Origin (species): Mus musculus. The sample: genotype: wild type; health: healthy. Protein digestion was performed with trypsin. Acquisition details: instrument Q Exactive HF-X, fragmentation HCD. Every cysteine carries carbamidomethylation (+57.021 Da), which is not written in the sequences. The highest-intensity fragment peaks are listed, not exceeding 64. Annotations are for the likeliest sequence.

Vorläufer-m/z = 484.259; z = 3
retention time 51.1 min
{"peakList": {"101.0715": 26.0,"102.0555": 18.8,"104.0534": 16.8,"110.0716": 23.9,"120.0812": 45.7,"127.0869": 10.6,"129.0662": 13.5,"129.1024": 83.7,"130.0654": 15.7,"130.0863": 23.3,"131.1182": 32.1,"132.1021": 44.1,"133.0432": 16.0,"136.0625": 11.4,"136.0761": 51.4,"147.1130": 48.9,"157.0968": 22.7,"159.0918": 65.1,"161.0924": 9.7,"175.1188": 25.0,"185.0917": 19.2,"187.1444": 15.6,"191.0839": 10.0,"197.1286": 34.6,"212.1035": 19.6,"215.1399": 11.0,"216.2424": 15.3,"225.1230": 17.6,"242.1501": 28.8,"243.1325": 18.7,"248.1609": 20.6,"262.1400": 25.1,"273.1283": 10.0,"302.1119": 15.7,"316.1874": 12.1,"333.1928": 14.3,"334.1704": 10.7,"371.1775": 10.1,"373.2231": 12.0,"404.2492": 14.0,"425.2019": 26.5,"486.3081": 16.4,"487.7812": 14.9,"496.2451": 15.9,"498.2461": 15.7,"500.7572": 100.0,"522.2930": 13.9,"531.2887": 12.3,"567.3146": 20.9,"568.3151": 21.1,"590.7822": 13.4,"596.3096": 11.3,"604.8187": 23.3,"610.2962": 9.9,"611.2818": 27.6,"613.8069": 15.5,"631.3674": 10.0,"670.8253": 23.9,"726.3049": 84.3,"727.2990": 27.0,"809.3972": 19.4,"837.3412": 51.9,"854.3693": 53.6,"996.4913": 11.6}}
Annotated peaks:
- y1, 132.1021
- b3²⁺, 159.0918
- b9²⁺, 487.7812
- b11²⁺, 596.3096
- y2-H2O, 242.1501
- y2-NH3, 243.1325
- a2, 161.0924
- imm Q, 101.0715
- imm C(cam), 133.0432
Rank 1: TSKKITISDCGQL 90%
PTMs: only the fixed ones; Share of listed intensity explained: 15%; From protein: Peptidyl-prolyl cis-trans isomerase A (Ppia, P17742); Residues the ladder does not order: T1-K3, K4-D9, C10-G11